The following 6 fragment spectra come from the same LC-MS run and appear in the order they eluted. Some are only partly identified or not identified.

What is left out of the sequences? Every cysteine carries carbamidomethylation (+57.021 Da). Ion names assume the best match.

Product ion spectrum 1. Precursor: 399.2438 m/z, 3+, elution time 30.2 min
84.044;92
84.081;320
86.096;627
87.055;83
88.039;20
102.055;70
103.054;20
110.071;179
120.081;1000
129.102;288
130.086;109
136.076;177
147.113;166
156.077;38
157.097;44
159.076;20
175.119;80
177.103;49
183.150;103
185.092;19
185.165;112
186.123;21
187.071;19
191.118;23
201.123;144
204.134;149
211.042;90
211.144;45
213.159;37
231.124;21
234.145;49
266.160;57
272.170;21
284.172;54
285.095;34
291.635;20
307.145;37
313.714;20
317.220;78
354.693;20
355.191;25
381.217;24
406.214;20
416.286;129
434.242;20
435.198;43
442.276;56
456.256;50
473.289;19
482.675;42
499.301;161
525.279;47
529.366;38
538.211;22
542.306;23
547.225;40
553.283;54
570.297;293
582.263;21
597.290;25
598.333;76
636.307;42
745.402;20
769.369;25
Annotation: y1 = 147.113, y2 = 204.134, y3 = 317.220, y4 = 416.286, y5 = 529.366, y6++ = 313.714, b4 = 456.256, b5 = 570.297, y1-H2O = 129.102, y1-NH3 = 130.086, y2-H2O = 186.123, b3-H2O++ = 191.118, a5 = 542.306, E-H2O immonium = 84.044, K-NH3 immonium = 84.081, L/I immonium = 86.096, N immonium = 87.055, E immonium = 102.055
Candidate: RLEGNPIVLGK [99%]
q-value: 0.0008
Neutral mass: 1194.710 Da

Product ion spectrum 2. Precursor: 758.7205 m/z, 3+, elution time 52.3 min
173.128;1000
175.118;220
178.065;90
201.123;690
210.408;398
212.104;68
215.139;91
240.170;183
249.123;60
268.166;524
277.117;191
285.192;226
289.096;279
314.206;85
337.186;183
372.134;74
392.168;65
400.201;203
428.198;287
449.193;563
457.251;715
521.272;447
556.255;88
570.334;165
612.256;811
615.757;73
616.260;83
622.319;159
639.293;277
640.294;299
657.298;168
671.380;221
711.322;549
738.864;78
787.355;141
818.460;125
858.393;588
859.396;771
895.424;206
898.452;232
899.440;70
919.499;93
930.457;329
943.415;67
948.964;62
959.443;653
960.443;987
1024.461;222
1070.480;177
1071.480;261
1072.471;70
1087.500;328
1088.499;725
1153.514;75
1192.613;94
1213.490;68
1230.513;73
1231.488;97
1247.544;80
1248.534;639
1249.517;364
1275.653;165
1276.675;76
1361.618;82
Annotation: y1 = 175.118, y4 = 457.251, y5 = 570.334, y6 = 671.380, y8 = 919.499, b2 = 201.123, b3 = 314.206, b17-H2O++ = 899.440, a2 = 173.128
Candidate: TVLTPATNHM[Oxidation]GN[Deamidated]VTFTIPANR isolated at M+2 [50%]; alternatively TVLTPATN[Deamidated]HM[Oxidation]GNVTFTIPANR isolated at M+2 [40%]
Neutral mass: 2273.140 Da (M+2 peak)

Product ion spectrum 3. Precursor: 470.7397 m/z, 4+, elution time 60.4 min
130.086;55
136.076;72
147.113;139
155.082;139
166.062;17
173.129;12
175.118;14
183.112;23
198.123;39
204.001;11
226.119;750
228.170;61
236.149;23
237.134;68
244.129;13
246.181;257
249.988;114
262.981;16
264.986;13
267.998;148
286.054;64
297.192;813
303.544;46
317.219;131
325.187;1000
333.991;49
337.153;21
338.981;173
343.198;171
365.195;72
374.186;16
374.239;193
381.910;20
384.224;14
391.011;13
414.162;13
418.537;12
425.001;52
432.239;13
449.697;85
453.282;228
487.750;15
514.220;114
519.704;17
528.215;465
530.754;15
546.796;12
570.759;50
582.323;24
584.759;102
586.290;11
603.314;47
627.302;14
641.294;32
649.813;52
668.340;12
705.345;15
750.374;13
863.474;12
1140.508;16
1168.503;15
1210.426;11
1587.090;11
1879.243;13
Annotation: y1 = 147.113, y2 = 246.181, y3 = 317.219, y4 = 374.239, y5++ = 236.149, y11++ = 603.314, b2 = 237.134, b3 = 365.195, b8++ = 528.215, b9 = 1168.503, b9++ = 584.759, b10++ = 641.294, y1-NH3 = 130.086, y2-H2O = 228.170, y6-NH3 = 582.323, y9-H2O++ = 487.750, y12-NH3++ = 668.340, b8-NH3++ = 519.704, a9 = 1140.508, int. PGA = 226.119, int. PGAV = 325.187, Y immonium = 136.076
Candidate: VHQYFNVELIQPGAVK + a calcium ion in place of two protons (+37.947 Da) (site open) [90%]
Neutral mass: 1878.930 Da

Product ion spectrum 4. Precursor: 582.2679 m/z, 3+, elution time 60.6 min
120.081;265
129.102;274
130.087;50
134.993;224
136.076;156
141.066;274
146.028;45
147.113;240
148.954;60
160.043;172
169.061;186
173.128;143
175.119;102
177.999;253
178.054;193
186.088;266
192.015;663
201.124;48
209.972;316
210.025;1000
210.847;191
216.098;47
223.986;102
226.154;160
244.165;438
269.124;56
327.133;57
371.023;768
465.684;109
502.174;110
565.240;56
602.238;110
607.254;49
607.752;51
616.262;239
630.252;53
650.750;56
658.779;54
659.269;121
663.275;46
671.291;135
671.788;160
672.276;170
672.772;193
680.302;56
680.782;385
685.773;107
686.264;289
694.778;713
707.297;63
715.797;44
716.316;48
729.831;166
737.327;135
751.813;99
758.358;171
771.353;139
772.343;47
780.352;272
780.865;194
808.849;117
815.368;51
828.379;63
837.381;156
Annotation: y1 = 147.113, y2 = 244.165, y10++ = 616.262, y11++ = 680.302, y12++ = 729.831, y13++ = 780.352, y14++ = 837.381, b2 = 186.088, y1-H2O = 129.102, y1-NH3 = 130.087, y2-H2O = 226.154, y10-H2O++ = 607.254, y10-NH3++ = 607.752, y11-H2O++ = 671.291, y11-NH3++ = 671.788, y13-H2O++ = 771.353, y14-H2O++ = 828.379, b2-NH3 = 169.061, b3-H2O = 269.124, F immonium = 120.081
Candidate: ANTVQEATFQMELPK with a calcium ion in place of two protons (+37.947 Da) (unlocalised) [90%]
Neutral mass: 1743.782 Da

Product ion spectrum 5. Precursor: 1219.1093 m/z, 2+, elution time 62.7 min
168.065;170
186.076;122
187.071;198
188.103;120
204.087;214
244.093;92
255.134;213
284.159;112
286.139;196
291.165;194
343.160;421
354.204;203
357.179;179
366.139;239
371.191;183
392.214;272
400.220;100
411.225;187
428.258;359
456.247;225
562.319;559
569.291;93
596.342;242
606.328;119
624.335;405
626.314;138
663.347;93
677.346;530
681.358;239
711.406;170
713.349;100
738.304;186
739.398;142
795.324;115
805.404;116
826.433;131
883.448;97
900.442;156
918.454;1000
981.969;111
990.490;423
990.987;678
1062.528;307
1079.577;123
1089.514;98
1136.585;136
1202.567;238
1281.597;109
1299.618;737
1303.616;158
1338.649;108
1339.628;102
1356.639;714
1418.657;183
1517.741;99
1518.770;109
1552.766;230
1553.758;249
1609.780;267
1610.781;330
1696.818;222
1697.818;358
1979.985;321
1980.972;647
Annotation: b2 = 187.071, b3 = 286.139, b4 = 343.160
Candidate: GEVGAPGSKGEAGPTGPMGAMGPLGPR isolated at M+2 [55%]; alternatively another sequence or form [45%]
Neutral mass: 2436.204 Da (M+2 peak)

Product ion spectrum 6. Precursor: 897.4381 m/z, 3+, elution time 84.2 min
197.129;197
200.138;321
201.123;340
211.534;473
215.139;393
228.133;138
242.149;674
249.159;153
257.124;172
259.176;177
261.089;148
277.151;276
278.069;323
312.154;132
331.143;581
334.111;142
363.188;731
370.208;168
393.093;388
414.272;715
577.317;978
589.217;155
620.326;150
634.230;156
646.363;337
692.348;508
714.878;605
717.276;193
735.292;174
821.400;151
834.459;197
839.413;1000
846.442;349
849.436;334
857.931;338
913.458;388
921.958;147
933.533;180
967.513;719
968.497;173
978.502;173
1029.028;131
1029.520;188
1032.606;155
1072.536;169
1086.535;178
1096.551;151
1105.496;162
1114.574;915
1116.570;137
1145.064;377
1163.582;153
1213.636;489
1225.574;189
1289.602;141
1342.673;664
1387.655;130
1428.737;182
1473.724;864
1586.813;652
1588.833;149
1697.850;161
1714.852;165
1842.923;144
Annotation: y3 = 363.188, y5 = 577.317, y6 = 692.348, y7 = 839.413, y8 = 967.513, y9 = 1114.574, y10 = 1213.636, y11 = 1342.673, y12 = 1473.724, y13 = 1586.813, y14 = 1714.852, y14++ = 857.931, y15 = 1842.923, y15++ = 921.958, y16++ = 978.502, y17++ = 1029.028, y18++ = 1086.535, b3 = 242.149, y7-H2O = 821.400, y9-H2O = 1096.551, y14-NH3 = 1697.850, y14-NH3++ = 849.436, y15-NH3++ = 913.458, int. TL-H2O = 197.129, int. IS = 201.123, int. TL = 215.139, int. QQ = 257.124, int. ME = 261.089, int. LQQ = 370.208
Candidate: LGACN[Deamidated]DTLQQLMEVFKFDTISEK isolated at M+2 [80%]; alternatively LGACNDTLQQLMEVFKFDTISEK isolated at M+3 [10%]
Neutral mass: 2689.292 Da (M+2 peak)

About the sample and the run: The sample is from Homo sapiens. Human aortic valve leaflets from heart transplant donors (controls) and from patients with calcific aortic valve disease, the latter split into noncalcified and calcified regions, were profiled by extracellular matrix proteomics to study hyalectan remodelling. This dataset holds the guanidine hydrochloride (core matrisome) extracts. Sample details: material: aortic valve leaflet; extract: 4 M guanidine hydrochloride extract (core matrisome), deglycosylated. The protein sample was treated with trypsin for digestion. Fragmentation by HCD; spectra measured on Q Exactive HF.